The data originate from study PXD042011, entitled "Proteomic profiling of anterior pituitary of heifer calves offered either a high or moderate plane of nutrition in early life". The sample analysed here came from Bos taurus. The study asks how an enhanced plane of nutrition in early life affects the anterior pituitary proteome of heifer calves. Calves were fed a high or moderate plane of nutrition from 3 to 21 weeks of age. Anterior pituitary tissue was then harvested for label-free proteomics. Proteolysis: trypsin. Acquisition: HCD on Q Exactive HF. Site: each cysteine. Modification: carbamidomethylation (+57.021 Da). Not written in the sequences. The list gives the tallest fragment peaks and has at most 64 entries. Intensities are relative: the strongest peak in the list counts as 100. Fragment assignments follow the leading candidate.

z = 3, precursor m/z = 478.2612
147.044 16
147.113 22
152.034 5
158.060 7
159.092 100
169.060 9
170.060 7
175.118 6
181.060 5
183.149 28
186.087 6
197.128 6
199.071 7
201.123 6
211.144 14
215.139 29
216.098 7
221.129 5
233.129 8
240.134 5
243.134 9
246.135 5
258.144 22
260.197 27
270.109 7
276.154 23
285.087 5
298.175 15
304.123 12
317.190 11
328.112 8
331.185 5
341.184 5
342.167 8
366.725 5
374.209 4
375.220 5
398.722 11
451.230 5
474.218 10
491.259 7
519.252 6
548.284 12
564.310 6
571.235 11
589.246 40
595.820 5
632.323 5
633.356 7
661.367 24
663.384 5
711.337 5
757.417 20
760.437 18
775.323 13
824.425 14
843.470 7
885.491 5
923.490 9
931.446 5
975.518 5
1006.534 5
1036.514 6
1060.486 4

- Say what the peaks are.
  y1+ +K 147.11; y2+ +L 260.20; y3+ +D 375.22; y7+ 757.42; y8+ +K 885.49; y11++ +GTF 595.82; b2+ +IE 243.13; a2+ 215.14

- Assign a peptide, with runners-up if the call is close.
  IEGTFKGPEVDLK - 0.99